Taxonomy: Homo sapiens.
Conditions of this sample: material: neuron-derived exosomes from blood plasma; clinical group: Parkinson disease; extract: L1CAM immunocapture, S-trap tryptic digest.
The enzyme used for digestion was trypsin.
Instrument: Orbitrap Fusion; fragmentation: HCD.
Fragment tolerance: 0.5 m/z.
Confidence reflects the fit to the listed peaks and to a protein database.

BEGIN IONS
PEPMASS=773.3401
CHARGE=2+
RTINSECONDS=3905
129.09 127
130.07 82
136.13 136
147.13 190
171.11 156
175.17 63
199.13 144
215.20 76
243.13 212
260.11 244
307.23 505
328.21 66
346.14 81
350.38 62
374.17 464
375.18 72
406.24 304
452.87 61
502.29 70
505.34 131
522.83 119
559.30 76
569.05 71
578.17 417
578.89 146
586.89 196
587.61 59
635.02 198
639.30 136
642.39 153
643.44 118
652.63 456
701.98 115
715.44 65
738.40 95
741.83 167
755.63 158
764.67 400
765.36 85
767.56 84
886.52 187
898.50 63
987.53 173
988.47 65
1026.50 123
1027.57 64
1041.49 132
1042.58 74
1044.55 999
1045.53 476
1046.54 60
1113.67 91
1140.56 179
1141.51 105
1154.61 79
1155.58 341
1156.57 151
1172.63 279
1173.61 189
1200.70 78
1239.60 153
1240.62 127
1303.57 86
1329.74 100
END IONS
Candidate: [Formyl]-DVMQGTDEHVVC[Carbamidomethyl]K (highly likely, 85%); another sequence or form (less likely, 15%)
Chemical formula: C62H100N18O24S2; Mass error: +3.7 ppm; Share of listed intensity explained: 70%; Bonds covered: 11 of 12; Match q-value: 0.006; Source protein: Immunoglobulin heavy constant mu (IGHM, P01871); Position in protein: 77-89; Neutral mass: 1544.666 Da
Explained peaks: [(147.13, "y1 +K"), (307.23, "y2 +C[Carbamidomethyl]"), (406.24, "y3 +V"), (505.34, "y4 +V"), (642.39, "y5 +H"), (886.52, "y7 +DE"), (987.53, "y8 +T"), (1044.55, "y9 +G"), (522.83, "y9²⁺"), (1172.63, "y10 +Q"), (586.89, "y10²⁺"), (1303.57, "y11 +M"), (652.63, "y11²⁺"), (701.98, "y12²⁺ +V"), (243.13, "b2 +[Formyl]-DV"), (374.17, "b3 +M"), (502.29, "b4 +Q"), (559.30, "b5 +G"), (1041.49, "b9"), (1140.56, "b10 +V"), (1239.60, "b11 +V"), (129.09, "y1-H2O"), (1026.50, "y9-H2O"), (1154.61, "y10-H2O"), (1155.58, "y10-NH3"), (215.20, "a2"), (346.14, "a3"), (764.67, "parent-H2O²⁺"), (375.18, "b3 M+1"), (988.47, "y8 M+1"), (1042.58, "b9 M+1"), (1045.53, "y9 M+1"), (1141.51, "b10 M+1"), (1156.57, "y10-NH3 M+1"), (1173.61, "y10 M+1"), (1240.62, "b11 M+1")]